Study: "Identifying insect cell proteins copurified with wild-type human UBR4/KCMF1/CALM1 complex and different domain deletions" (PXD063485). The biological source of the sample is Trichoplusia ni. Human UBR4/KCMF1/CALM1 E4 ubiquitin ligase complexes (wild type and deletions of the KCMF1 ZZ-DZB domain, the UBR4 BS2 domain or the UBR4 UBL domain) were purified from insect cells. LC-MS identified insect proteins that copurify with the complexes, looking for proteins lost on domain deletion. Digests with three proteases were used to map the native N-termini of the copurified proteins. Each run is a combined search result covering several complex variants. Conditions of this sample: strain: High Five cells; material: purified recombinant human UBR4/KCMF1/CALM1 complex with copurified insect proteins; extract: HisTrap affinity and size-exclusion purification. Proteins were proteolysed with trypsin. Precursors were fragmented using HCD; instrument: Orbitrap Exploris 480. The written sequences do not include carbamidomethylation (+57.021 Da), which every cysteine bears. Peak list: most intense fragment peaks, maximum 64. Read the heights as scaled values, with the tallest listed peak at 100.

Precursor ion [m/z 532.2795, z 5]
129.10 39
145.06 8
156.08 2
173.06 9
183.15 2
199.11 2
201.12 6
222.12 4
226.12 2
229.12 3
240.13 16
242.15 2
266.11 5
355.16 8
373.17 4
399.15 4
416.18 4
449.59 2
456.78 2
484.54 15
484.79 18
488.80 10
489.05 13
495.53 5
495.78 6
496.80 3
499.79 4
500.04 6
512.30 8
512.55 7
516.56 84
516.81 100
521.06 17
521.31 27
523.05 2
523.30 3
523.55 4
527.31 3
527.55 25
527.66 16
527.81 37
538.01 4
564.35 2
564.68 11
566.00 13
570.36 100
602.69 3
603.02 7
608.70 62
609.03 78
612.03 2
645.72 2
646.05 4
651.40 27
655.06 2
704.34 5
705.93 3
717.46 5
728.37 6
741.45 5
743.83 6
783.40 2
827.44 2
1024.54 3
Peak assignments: y6 728.37, y7 827.44, y13^2 704.34, b2 242.15, b9 1024.54, y1-H2O 129.10
Peptide: LQLTRDEPALIDAADAHVPHFAEK
Match probability: 0.60
Other candidates: none
Neutral mass: 2656.361 Da